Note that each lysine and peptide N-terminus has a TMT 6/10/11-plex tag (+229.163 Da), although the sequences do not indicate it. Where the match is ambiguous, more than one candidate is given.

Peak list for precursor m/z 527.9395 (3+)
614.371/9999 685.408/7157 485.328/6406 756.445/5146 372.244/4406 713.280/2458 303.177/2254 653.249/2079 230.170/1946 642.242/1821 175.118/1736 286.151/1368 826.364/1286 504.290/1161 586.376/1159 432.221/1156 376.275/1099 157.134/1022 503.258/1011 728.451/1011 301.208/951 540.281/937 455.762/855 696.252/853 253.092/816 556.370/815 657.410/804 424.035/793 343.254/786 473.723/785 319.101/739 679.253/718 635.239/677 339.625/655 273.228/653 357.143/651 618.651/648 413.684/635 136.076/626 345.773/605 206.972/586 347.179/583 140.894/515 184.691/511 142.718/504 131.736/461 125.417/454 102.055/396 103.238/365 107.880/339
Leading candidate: AALEAAIADAEQR with an aluminium ion in place of three protons (+23.958 Da); the site is not settled
Conf.: 0.90
Labelled peaks:
- y1, 175.118
- y2, 303.177
- y3, 432.221
- y4, 503.258
- y5, 642.242
- y6, 713.280
- y6++, 357.143
- y7, 826.364
- y7++, 413.684
- b1, 301.208
- b2, 372.244
- b3, 485.328
- b4, 614.371
- b5, 685.408
- b6, 756.445
- y2-NH3, 286.151
- y6-NH3, 696.252
- a4, 586.376
- a5, 657.410
- a6, 728.451
- E immonium, 102.055
- tag ion, 230.170

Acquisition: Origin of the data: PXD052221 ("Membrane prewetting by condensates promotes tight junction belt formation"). Sample from Canis lupus familiaris. Recorded for this sample: strain: MDCK-II. Digestion enzyme: trypsin. The mass spectrometer was Orbitrap Fusion Lumos.